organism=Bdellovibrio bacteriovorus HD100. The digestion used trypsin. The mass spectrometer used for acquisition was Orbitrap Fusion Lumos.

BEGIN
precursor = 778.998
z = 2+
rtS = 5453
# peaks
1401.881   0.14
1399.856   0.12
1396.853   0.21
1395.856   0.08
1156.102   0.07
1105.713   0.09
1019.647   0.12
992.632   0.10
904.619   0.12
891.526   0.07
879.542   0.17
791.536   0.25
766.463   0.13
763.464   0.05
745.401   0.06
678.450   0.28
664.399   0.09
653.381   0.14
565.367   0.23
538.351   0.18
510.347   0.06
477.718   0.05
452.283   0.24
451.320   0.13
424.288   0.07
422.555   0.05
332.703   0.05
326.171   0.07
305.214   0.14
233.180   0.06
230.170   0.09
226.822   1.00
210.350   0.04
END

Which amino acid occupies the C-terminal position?
It is lysine (K).

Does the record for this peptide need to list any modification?
Yep: a TMTpro tag on the N-terminus and a TMTpro tag on K8.

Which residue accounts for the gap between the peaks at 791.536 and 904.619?
The spacing comes out at 113.083. That corresponds to leucine or isoleucine (L/I), residue mass 113.084.

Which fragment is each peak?
y1 +K[TMTpro] 451.320
y2 +S 538.351
y3 +D 653.381
y4 +L 766.463
y5 +L 879.542
y6 +I 992.632
y7 +L 1105.713
b1 +[TMTpro]-F 452.283
b2 +L 565.367
b3 +I 678.450
b4 +L 791.536
b5 +L 904.619
b6 +D 1019.647
a1 424.288
whole tag 305.214

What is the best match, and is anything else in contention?
[TMTpro]-FLILLDSK[TMTpro] - 99%

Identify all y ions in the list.
y1, y2, y3, y4, y5, y6 and y7.